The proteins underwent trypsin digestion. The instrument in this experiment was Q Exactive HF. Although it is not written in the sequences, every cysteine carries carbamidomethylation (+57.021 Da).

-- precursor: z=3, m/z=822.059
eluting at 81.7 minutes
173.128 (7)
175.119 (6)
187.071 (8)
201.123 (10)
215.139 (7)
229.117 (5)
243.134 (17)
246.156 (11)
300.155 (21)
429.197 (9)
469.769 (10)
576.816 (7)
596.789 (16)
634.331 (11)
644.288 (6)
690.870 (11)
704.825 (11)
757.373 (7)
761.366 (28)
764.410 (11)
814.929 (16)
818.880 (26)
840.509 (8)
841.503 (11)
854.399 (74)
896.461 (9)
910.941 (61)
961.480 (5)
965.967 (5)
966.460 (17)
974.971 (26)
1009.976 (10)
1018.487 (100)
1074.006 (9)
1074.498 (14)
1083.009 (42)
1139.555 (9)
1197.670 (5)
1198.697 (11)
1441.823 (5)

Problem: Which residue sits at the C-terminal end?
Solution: R, that is, arginine.

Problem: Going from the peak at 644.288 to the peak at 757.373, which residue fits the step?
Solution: A gap of 113.085 fits leucine or isoleucine (L/I), residue mass 113.084.

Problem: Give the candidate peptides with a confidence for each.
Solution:
#1 ADLESQLADITDRFQQEEEAR	99%

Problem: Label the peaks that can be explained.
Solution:
| m/z | ion |
|---|---|
| 175.119 | y1 |
| 187.071 | b2 |
| 201.123 | int DL-CO |
| 215.139 | int IT |
| 229.117 | int DL |
| 243.134 | int LE |
| 246.156 | y2 |
| 300.155 | b3 |
| 429.197 | b4 |
| 596.789 | y9(2+) |
| 644.288 | b6 |
| 704.825 | y11(2+) |
| 757.373 | b7 |
| 761.366 | y12(2+) |
| 818.880 | y13(2+) |
| 854.399 | y14(2+) |
| 910.941 | y15(2+) |
| 965.967 | y16-H2O(2+) |
| 966.460 | y16-NH3(2+) |
| 974.971 | y16(2+) |
| 1009.976 | y17-NH3(2+) |
| 1018.487 | y17(2+) |
| 1074.006 | y18-H2O(2+) |
| 1074.498 | y18-NH3(2+) |
| 1083.009 | y18(2+) |
| 1139.555 | y19(2+) |